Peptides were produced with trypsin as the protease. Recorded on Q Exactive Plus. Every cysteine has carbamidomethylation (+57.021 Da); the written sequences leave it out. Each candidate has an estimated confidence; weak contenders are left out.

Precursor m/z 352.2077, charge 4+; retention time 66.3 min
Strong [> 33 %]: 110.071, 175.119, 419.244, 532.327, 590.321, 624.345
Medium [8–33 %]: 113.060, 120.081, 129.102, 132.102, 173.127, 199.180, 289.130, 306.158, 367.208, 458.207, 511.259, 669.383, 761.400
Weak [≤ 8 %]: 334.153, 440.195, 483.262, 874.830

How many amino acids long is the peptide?
The peptide is 11 residues long.

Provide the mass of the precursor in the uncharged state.
Result 1404.802 Da; calc: (m/z − 1.00728) × 4.

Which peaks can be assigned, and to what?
{"y1 +R": 175.119, "y2 +M": 306.158, "y3 +L": 419.244, "y4 +L": 532.327, "y5 +H": 669.383, "y9++": 590.321, "y2-NH3": 289.130, "a2": 199.180, "int ERPQ": 511.259, "Imm-H": 110.071}

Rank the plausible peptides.
IIERPQHLLMR - almost certain